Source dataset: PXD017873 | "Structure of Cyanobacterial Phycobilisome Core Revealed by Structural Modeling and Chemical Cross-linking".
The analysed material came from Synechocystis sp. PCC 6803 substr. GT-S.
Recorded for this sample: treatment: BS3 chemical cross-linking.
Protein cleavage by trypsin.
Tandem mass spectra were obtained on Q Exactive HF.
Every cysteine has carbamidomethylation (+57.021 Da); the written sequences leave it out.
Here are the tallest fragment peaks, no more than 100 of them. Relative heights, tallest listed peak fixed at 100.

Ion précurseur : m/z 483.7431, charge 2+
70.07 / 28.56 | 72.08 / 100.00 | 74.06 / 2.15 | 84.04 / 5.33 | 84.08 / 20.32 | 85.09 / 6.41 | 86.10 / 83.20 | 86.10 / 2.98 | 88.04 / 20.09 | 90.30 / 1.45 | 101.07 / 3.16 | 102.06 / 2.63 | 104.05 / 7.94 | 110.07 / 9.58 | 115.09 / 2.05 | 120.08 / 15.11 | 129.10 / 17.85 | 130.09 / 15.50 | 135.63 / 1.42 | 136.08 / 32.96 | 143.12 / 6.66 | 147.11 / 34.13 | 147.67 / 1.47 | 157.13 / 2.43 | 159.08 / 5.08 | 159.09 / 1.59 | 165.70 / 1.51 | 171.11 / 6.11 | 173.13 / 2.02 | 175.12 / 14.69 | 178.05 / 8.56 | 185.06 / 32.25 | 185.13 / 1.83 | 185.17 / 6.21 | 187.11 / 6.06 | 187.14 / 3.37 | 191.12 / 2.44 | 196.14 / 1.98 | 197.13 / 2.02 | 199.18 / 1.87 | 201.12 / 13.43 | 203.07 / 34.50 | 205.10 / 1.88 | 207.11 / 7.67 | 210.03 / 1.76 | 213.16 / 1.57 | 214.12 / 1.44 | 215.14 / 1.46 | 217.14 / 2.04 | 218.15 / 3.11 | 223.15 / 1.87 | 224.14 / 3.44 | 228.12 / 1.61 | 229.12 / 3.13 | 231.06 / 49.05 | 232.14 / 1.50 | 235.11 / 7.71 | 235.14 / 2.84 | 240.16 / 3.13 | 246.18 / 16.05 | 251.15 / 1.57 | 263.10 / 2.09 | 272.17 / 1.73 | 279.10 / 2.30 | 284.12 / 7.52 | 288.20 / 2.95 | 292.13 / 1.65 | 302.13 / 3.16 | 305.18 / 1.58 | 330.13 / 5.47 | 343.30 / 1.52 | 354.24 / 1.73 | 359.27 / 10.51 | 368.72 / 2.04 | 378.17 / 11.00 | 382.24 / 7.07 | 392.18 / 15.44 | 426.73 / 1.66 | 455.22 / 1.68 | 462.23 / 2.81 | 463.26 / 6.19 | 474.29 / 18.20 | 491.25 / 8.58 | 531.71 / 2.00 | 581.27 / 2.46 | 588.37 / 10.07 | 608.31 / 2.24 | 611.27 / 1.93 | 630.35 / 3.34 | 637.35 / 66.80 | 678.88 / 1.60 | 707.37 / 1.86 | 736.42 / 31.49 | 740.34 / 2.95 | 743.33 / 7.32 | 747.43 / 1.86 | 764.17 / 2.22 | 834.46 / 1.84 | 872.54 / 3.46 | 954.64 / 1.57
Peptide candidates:
1. DDVYDLVK - 0.99
Formula: C43H67N9O16
Monoisotopic mass: 965.4706 Da
Mass error: +1.1 ppm
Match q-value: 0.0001
Protein: Sulfite reductase [ferredoxin] (sir, P72854)
Taxon: Synechocystis sp.
Measured neutral mass: 965.472 Da
Residues the ladder does not order: none
Annotation: 72.08 imm(V); 84.08 imm(K-NH3); 86.10 imm(L/I); 88.04 a1; 129.10 y1-H2O; 130.09 y1-NH3; 136.08 imm(Y); 147.11 y1; 185.17 LV-CO internal; 201.12 DL-CO internal; 203.07 a2; 213.16 LV internal; 229.12 DL internal; 231.06 b2; 246.18 y2; 279.10 YD internal; 302.13 a3; 330.13 b3; 359.27 y3; 368.72 y6++; 378.17 DVY internal; 392.18 YDL internal; 474.29 y4; 491.25 VYDL internal; 637.35 y5; 736.42 y6